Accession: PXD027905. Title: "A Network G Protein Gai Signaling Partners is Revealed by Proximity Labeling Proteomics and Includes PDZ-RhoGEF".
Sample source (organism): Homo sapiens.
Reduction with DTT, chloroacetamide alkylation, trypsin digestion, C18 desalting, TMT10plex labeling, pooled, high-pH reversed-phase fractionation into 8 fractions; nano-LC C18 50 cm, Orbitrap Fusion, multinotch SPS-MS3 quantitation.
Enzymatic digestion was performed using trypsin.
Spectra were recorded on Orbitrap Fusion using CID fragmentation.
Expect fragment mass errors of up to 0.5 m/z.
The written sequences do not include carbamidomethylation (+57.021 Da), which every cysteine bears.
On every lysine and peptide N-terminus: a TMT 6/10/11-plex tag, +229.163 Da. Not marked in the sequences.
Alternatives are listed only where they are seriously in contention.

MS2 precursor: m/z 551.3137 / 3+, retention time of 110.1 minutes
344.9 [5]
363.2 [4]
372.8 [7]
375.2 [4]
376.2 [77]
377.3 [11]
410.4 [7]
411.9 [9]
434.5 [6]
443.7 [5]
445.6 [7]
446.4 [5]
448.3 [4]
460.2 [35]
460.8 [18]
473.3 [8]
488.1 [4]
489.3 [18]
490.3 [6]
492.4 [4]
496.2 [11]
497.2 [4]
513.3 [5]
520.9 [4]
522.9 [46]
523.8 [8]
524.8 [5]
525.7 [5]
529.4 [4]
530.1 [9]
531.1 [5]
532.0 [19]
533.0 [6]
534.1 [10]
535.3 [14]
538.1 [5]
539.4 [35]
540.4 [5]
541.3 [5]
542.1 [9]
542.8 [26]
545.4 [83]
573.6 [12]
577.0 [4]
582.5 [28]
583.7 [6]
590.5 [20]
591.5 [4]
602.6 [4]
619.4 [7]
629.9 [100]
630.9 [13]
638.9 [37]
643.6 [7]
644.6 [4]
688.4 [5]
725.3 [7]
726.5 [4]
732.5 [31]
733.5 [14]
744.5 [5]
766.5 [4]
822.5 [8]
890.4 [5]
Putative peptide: GCQLMATATLK 99%
Mods: only the fixed ones | Theoretical neutral mass: 1650.9203 Da | Cleavages seen: 7 of 10 | Organism: Homo sapiens
Annotation: 376.2 -> y1; 377.3 -> y1 13C; 489.3 -> y2; 490.3 -> y2 13C; 496.2 -> b7^2+; 522.9 -> b8-18^2+; 532.0 -> b8^2+; 539.4 -> y8^2+; 545.4 -> p-18^3+; 573.6 -> b9-18^2+ or y3-17; 582.5 -> b9^2+; 590.5 -> y3; 591.5 -> y3 13C; 629.9 -> b10-18^2+; 638.9 -> b10^2+; 688.4 -> b4; 890.4 -> b6